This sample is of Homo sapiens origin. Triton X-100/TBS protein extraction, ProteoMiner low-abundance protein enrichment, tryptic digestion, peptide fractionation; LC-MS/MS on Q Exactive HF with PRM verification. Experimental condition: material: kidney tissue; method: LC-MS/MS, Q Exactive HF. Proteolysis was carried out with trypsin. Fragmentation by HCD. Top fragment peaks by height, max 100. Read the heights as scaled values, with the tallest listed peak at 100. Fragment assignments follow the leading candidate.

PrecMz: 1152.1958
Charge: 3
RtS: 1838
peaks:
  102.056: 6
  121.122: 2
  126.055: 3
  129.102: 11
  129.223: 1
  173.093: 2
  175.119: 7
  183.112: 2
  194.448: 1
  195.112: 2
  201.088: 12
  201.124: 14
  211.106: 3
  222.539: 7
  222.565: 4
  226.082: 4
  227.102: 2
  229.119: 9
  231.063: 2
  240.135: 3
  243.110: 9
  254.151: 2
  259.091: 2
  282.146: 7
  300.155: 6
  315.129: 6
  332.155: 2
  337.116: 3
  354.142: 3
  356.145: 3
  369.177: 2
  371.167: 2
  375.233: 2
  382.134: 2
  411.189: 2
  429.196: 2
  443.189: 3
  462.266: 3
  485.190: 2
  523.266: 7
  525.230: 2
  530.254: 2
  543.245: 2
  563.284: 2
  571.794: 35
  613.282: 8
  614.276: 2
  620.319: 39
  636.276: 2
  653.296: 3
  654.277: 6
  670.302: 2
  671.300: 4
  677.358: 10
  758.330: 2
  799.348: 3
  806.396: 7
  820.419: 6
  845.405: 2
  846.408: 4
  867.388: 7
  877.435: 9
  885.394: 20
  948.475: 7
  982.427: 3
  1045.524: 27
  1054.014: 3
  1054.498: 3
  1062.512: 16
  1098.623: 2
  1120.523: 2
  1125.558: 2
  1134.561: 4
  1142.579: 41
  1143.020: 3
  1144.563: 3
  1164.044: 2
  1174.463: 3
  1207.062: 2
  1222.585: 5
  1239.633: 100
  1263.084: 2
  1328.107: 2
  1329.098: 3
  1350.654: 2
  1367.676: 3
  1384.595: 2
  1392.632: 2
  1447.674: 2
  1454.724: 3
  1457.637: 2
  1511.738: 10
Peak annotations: 175.119 -> y1 +R | 375.233 -> y3 +SL | 462.266 -> y4 +S | 677.358 -> y6 +SQ | 806.396 -> y7 +E | 877.435 -> y8 +A | 948.475 -> y9 +A | 1045.524 -> y10 +P | 523.266 -> y10²⁺ | 1142.579 -> y11 +P | 571.794 -> y11²⁺ | 1239.633 -> y12 +P | 620.319 -> y12²⁺ | 1367.676 -> y13 +Q | 1454.724 -> y14 +S | 1511.738 -> y15 +G | 820.419 -> y16²⁺ +K | 1062.512 -> y20²⁺ | 1207.062 -> y23²⁺ +SSD | 1328.107 -> y25²⁺ +NQ | 229.119 -> b2 +EV | 300.155 -> b3 +A | 429.196 -> b4 +E | 543.245 -> b5 +N | 671.300 -> b6 +Q | 799.348 -> b7 +Q | 1125.558 -> y11-NH3 | 563.284 -> y11-NH3²⁺ | 1350.654 -> y13-NH3 | 211.106 -> b2-H2O | 282.146 -> b3-H2O | 411.189 -> b4-H2O | 525.230 -> b5-H2O | 653.296 -> b6-H2O | 654.277 -> b6-NH3 | 102.056 -> a1 | 201.124 -> a2 | 173.093 -> int. AE-CO | 195.112 -> int. PP | 201.088 -> int. AE | 227.102 -> int. PE | 240.135 -> int. PAA | 243.110 -> int. NQ | 259.091 -> int. EE | 315.129 -> int. AEN | 356.145 -> int. PEE | 369.177 -> int. PAAE | 371.167 -> int. NQQ | 443.189 -> int. AENQ | 485.190 -> int. PEEE | 613.282 -> int. PEEEK | 670.302 -> int. PEEEKG
Call: EVAENQQNQSSDPEEEKGSQPPPAAESQSSLR at M+1 0.85
Modified residues: none
Formula: C139H221N43O60
Calculated monoisotopic mass: 3452.5564 Da
Intensity explained: 78%
Protein: Band 4.1-like protein 2 (EPB41L2, O43491)
Residues the ladder does not order: E1-V2, N8-Q9, S10-D12, P13-E16, S27-Q28, S30-L31